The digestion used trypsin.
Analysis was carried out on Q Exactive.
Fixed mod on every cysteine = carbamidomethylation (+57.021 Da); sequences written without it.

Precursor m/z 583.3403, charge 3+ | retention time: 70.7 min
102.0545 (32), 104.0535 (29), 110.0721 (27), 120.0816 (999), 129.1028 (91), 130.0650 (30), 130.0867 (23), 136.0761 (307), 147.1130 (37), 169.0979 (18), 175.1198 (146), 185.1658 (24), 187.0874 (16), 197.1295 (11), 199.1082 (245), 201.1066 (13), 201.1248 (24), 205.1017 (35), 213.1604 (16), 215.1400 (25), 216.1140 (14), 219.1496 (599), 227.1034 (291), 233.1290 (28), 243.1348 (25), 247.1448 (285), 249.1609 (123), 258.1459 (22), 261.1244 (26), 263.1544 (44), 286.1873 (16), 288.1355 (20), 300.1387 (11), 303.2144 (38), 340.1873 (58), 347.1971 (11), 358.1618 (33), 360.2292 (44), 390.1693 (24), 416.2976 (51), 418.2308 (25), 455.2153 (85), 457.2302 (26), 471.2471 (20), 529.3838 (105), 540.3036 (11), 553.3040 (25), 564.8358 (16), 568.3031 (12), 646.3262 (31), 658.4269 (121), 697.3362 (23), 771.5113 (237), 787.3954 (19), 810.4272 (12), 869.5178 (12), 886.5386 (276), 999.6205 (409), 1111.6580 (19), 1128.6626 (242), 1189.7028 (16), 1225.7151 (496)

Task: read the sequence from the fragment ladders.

The 3+ precursor at m/z 583.3403 corresponds to a neutral mass of 1746.999 Da.

y series, C-terminal end first, starting from the mass of water plus a proton (19.018):
y1 175.1198: +156.1020 = R
y2 303.2144: +128.0946 = K
y3 416.2976: +113.0832 = L/I
y4 529.3838: +113.0862 = L/I
y5 658.4269: +129.0431 = E
y6 771.5113: +113.0844 = L/I
y7 886.5386: +115.0273 = D
y8 999.6205: +113.0819 = L/I
y9 1128.6626: +129.0421 = E
y10 1225.7151: +97.0525 = P
Last y ion to whole peptide (MH+): 522.29 = an unassigned stretch

The b-ion series, read from the N-terminus, with a start of 1.007 (one proton):
b2 247.1448: +246.1375 = possibly F + V
b3 360.2292: +113.0844 = L/I

From b 360.2292, y 1225.7151 and the neutral mass: 163.07 = Y

Combined: (246.1375 Da)LYPELDLELLKR. These steps give only the mass of each gap. Any L could be I.

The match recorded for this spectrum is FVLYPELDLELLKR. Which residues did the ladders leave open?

The gap of 246.1375 is FV, calculated 246.137.
Its calculated mass is 1746.992 Da, and the precursor gives 1746.999.

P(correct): 0.99
Identified fragments:
120.08,F immonium
219.15,a2
1225.72,y10
999.62,y8
136.08,Y immonium
227.10,internal PE
247.14,b2
886.54,y7
199.11,internal PE-CO
1128.66,y9
771.51,y6
175.12,y1
658.43,y5
529.38,y4
455.22,internal PELD
340.19,internal PEL
416.30,y3
360.23,b3
303.21,y2
358.16,internal ELD
102.05,E immonium
233.13,internal YP-CO
261.12,internal YP
215.14,internal EL-CO
243.13,internal EL
185.17,internal VL-CO
390.17,internal YPE
471.25,internal ELDL
564.84,y9²⁺
286.19,y2-NH3
213.16,internal VL
869.52,y7-NH3
568.30,internal PELDL